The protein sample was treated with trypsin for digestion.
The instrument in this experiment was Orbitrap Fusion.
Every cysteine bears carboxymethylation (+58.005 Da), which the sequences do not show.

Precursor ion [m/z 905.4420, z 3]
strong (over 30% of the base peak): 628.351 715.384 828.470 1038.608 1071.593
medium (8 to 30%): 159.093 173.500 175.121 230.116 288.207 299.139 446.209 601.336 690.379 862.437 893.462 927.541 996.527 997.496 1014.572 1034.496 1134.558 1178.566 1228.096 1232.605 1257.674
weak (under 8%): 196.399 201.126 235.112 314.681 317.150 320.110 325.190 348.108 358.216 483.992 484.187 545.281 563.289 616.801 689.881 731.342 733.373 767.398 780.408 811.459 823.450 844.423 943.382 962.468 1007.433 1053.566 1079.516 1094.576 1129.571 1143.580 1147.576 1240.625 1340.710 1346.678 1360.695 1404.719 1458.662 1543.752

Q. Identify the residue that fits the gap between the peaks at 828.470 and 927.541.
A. gap=99.071; residue=valine (V); residue mass=99.068

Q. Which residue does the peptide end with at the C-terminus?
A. Arginine, R.

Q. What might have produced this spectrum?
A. TQSFVGEIGDLYM(+15.99)WGSVLSPNEIR
Conf.: 99%

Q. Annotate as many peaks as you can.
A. y7 828.470; y6 715.384; y10 1071.593; y5 628.351; y9 1014.572; y11 1257.674; imm(W) 159.093; y8 927.541; y1 175.121; b2 230.116; y2 288.207; b10 1034.496; b8 862.437; b3-18 299.139; b4-18 446.209; b5-18 545.281; b7-18 731.342; b11 1147.576; b5 563.289; b11-18 1129.571; y12 1404.719; int LS 201.126; y12-64 1340.710; b3 317.150; b8-18 844.423; int SF 235.112; y5^2 314.681